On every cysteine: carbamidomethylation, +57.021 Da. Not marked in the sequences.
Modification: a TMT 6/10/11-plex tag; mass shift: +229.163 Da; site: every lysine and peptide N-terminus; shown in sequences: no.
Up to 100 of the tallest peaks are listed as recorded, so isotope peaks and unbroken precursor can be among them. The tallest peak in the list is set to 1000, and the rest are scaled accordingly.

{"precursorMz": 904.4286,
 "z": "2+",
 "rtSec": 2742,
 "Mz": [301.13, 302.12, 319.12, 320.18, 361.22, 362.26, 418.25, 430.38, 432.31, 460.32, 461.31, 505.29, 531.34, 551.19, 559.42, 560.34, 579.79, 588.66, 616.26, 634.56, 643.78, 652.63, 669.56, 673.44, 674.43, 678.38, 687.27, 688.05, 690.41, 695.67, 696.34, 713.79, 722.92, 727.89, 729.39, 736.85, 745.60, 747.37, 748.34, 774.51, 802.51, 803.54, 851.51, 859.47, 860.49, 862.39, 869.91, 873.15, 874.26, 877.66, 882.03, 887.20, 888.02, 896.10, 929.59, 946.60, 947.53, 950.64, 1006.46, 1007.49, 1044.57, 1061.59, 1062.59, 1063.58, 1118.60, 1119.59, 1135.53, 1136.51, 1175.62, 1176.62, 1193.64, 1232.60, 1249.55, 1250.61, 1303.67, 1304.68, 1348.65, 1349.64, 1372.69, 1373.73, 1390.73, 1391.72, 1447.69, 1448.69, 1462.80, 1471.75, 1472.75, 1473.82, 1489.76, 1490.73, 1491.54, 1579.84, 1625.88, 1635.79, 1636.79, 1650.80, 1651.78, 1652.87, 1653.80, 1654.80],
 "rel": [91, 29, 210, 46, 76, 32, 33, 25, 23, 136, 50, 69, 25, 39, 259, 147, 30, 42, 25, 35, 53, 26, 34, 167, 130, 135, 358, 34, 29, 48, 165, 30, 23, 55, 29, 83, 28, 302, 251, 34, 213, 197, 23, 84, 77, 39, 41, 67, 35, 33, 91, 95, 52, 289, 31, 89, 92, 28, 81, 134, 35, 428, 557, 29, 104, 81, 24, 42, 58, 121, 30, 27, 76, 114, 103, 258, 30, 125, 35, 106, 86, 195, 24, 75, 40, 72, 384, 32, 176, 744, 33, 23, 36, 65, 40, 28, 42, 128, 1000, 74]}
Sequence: MVVNEGSDGGQSVYH, probability 99%
Modified residues: only the fixed ones
Formula: C73[13C]4H119N20[15N]O27S
Calculated monoisotopic mass: 1806.8410 Da
Mass error: +0.9 ppm
Explained intensity: 38%
Bonds covered: 14 of 14
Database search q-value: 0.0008
Protein's organism: Homo sapiens
Peptide ends: one end was not made by the enzyme
Peak identities: 301.13 [y2-H2O], 319.12 [y2], 361.22 [b1], 418.25 [y3], 432.31 [a2], 460.32 [b2], 461.31 [b2 M+1], 505.29 [y4], 531.34 [a3], 559.42 [b3], 673.44 [b4], 690.41 [y6], 729.39 [y7-H2O], 747.37 [y7], 774.51 [a5], 802.51 [b5], 859.47 [b6], 862.39 [y8], 929.59 [b7-NH3], 946.60 [b7], 1006.46 [y10], 1044.57 [b8-NH3], 1061.59 [b8], 1118.60 [b9], 1119.59 [b9 M+1], 1135.53 [y11], 1175.62 [b10], 1232.60 [y12-NH3], 1249.55 [y12], 1303.67 [b11], 1348.65 [y13], 1372.69 [b12-H2O], 1373.73 [b12-NH3], 1390.73 [b12], 1447.69 [y14], 1471.75 [b13-H2O], 1472.75 [b13-NH3], 1473.82 [b13-NH3 M+1], 1489.76 [b13], 1635.79 [b14-NH3], 1636.79 [b14-NH3 M+1], 1652.87 [b14]

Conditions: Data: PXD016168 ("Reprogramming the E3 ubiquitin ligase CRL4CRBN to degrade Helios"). Sample origin: Homo sapiens. Conditions of this sample: run type: fraction series; strain: Jurkat; material: cells; health: T-cell acute lymphoblastic leukemia cell line; time: 4 hours; tmt channels: vehicle (DMSO) x3, ALV1 1 µM, ALV2 1 µM; fraction: 24. Enzymatic digestion was performed using trypsin. Fragmentation by CID; spectra measured on Orbitrap Fusion Lumos. MS2 resolution: low (0.5 m/z tolerance).